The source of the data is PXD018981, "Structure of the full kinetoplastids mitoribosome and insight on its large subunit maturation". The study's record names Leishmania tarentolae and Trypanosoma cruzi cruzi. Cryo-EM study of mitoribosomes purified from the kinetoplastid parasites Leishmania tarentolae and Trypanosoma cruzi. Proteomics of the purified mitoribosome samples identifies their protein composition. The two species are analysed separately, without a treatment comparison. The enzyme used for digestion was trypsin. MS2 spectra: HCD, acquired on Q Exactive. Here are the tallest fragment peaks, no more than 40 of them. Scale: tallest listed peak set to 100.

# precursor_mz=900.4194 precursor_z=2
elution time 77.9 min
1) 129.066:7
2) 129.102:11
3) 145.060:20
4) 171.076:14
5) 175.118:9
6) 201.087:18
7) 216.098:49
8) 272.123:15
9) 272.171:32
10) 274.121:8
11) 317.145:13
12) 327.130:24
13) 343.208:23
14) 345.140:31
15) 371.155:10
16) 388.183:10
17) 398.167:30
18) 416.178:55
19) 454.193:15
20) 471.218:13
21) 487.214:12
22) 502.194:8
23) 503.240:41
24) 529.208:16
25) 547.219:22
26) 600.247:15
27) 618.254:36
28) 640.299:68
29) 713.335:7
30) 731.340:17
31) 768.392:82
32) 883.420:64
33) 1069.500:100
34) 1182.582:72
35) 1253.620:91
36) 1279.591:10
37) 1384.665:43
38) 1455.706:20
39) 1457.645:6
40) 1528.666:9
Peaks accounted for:
* 175.118 = y(1)
* 272.171 = y(2)
* 343.208 = y(3)
* 503.240 = y(4)
* 640.299 = y(5)
* 768.392 = y(6)
* 883.420 = y(7)
* 1069.500 = y(8)
* 1182.582 = y(9)
* 1253.620 = y(10)
* 1384.665 = y(11)
* 1455.706 = y(12)
* 145.060 = b(2)
* 216.098 = b(3)
* 345.140 = b(4)
* 416.178 = b(5)
* 547.219 = b(6)
* 618.254 = b(7)
* 731.340 = b(8)
* 1528.666 = b(14)
* 327.130 = b(4)-H2O
* 398.167 = b(5)-H2O
* 529.208 = b(6)-H2O
* 600.247 = b(7)-H2O
* 713.335 = b(8)-H2O
* 1279.591 = b(12)-H2O
* 317.145 = a(4)
* 388.183 = a(5)
* 129.066 = int. GA
* 201.087 = int. AE
* 272.123 = int. AEA
* 274.121 = int. AMA
Proposed peptide: SGAEAMALWDKHC(+57.02)APR
How sure: 99%
PTMs: carbamidomethylation on C13 | Chemical formula: C76H118N24O23S2 | Mass error: -0.0 ppm | Share of listed intensity explained: 92% | Cleavages seen: 14 of 15 | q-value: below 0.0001 | Source protein: Uncharacterized protein (LtaPh_3007200, A0A640KLP6) | Organism: Leishmania tarentolae | Precursor neutral mass: 1798.824 Da | Residues the ladder does not order: S1-G2